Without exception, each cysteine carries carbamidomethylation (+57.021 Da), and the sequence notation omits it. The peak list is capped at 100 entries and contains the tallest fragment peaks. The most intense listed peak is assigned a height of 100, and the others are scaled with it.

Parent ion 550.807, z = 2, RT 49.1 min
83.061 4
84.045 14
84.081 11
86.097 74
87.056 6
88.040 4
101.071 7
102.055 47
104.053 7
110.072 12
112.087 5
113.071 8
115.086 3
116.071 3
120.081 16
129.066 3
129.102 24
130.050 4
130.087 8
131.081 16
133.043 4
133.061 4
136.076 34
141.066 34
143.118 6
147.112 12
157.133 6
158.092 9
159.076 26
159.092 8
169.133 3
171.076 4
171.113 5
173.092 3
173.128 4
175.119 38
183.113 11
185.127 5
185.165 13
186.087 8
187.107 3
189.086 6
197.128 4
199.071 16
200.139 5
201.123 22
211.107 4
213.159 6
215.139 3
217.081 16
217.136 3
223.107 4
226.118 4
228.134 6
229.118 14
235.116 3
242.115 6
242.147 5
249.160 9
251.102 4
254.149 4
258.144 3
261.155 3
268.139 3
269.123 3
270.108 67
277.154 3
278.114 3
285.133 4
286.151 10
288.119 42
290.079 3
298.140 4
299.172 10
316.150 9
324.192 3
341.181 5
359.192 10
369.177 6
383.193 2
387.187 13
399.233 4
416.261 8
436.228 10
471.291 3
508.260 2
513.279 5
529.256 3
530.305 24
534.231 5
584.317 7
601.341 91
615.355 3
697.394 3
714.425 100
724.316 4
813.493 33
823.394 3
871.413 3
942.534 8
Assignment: ASEVIANLQR
Probability: 0.99
Alternatives: none in contention
Mods: none; Explained intensity: 73%; Bond coverage: 7 of 9; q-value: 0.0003; Precursor neutral mass: 1099.599 Da
Ions assigned: y1 (175.119), y3 (416.261), y4 (530.305), y5 (601.341), y6 (714.425), y7 (813.493), y8 (942.534), b2 (159.076), b3 (288.119), b4 (387.187), y1-NH3 (158.092), y2-NH3 (286.151), y3-NH3 (399.233), y4-NH3 (513.279), y5-NH3 (584.317), y6-NH3 (697.394), b2-H2O (141.066), b3-H2O (270.108), b4-H2O (369.177), a2 (131.081), a4 (359.192), IA-CO internal (157.133), IA internal (185.127), VI-CO internal (185.165), AN internal (186.087), SE-CO internal (189.086), SE-H2O internal (199.071), NL-CO internal (200.139), EV-CO internal (201.123), EV-H2O internal (211.107), VI internal (213.159), SE internal (217.081), NL internal (228.134), EV internal (229.118), LQ internal (242.147), SEV-H2O internal (298.140), IAN internal (299.172), SEV internal (316.150), imm(E-H2O) (84.045), imm(L/I) (86.097), imm(N) (87.056), imm(Q) (101.071), imm(E) (102.055), imm(R-NH3) (112.087)

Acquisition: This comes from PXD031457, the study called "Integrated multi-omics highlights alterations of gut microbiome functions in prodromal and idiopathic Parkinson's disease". Multi-omics study (metagenomics, metatranscriptomics, metabolomics and metaproteomics) of fecal microbiomes from people with Parkinson's disease, people with idiopathic REM sleep behaviour disorder (a prodrome of Parkinson's disease) and healthy controls. These runs are label-free metaproteomics of stool samples, aimed at functional differences of the gut microbiome between the groups. Sample conditions: organism: human gut metagenome; material: feces. The sample was digested using trypsin. Measurements were performed with Q Exactive HF as the instrument.